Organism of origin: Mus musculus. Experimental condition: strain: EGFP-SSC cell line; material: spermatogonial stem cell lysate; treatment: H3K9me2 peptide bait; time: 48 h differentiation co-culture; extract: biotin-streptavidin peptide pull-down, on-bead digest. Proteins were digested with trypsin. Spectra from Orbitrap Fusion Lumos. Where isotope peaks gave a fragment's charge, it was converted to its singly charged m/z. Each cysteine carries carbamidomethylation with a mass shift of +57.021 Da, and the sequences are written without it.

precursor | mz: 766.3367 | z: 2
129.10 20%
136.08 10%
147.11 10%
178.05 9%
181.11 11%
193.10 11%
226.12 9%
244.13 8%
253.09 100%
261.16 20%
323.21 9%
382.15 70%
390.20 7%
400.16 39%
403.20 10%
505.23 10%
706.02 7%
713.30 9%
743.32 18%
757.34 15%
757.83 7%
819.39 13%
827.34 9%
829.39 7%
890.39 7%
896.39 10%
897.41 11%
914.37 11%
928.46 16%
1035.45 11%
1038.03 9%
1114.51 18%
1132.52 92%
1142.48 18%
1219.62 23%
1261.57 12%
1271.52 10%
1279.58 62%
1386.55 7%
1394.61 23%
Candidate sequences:
  HDFPSENSLDENK (confidence 99%)
Mods: none; Elemental formula: C64H94N18O26; Monoisotopic mass: 1530.6587 Da; Backbone bonds with an ion: 11 of 12; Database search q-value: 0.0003
Interpreted peaks: 129.10 -> y1-H2O, 147.11 -> y1, 244.13 -> y2-NH3, 253.09 -> b2, 261.16 -> y2, 382.15 -> b3-H2O, 390.20 -> y3, 400.16 -> b3, 505.23 -> y4, 757.83 -> prec-NH3²⁺, 819.39 -> y7, 827.34 -> b7, 914.37 -> b8, 1035.45 -> y9, 1114.51 -> y10-H2O, 1132.52 -> y10, 1142.48 -> b10, 1261.57 -> y11-H2O, 1271.52 -> b11, 1279.58 -> y11, 1394.61 -> y12